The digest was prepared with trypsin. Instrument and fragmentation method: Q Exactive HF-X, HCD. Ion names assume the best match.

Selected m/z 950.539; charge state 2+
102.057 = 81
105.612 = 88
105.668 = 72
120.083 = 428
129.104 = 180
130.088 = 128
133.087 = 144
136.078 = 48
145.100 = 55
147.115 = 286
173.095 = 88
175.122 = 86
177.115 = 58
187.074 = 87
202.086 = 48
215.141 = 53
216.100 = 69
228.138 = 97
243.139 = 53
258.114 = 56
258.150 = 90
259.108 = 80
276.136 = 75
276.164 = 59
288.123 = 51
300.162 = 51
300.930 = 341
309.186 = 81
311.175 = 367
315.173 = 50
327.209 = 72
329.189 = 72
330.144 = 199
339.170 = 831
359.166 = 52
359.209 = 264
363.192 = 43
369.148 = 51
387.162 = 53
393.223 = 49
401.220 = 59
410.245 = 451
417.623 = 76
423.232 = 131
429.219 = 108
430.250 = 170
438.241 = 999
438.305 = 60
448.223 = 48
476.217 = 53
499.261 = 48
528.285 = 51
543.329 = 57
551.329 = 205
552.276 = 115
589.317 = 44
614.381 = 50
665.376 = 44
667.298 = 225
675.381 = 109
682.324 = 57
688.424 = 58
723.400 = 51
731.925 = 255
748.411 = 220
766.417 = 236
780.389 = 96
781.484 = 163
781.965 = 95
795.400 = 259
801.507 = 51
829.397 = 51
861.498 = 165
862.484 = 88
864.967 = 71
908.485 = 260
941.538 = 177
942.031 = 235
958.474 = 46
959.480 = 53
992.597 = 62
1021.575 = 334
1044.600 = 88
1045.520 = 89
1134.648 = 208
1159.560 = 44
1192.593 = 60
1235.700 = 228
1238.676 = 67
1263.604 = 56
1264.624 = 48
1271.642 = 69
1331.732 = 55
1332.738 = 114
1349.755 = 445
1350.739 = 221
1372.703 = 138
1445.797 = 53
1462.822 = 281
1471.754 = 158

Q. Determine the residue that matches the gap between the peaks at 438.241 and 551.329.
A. For a gap of 113.088, the match is leucine or isoleucine (L/I), with residue mass 113.084.

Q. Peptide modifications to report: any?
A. Yes, the peptide bears cyclisation to pyroglutamate on the N-terminus.

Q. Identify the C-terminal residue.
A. Residue: lysine (K).

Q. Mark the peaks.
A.
147.115 y1 +K
276.164 y2 +E
423.232 y3 +F
552.276 y4 +E
667.298 y5 +D
795.400 y6 +K
908.485 y7 +L
1021.575 y8 +L
1134.648 y9 +L
1235.700 y10 +T
1349.755 y11 +N
675.381 y11++
1462.822 y12 +L
731.925 y12++
339.170 b3 +[Gln->pyro-Glu]-QNI
438.241 b4 +V
551.329 b5 +L
665.376 b6 +N
766.417 b7 +T
992.597 b9 +LL
129.104 y1-H2O
130.088 y1-NH3
258.150 y2-H2O
1331.732 y11-H2O
1332.738 y11-NH3
1445.797 y12-NH3
723.400 y12-NH3++
748.411 b7-H2O
861.498 b8-H2O
862.484 b8-NH3
311.175 a3
410.245 a4
941.538 prec-H2O++
942.031 prec-NH3++
215.141 internal TL
216.100 internal NT
228.138 internal NI
327.209 internal NIV
329.189 internal LNT
102.057 immonium E
120.083 immonium F

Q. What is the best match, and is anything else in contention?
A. [Gln->pyro-Glu]-QNIVLNTLLLKDEFEK
Estimated confidence: 99%
Competing matches: none in contention
Probably mixed in: NSGAVVTLDTLFSTMSEK (2+, m/z 950.49): b2 202.086, b3 259.108, b4 330.144, y3 363.192, b6 528.285, y11 1271.642, y13 1471.754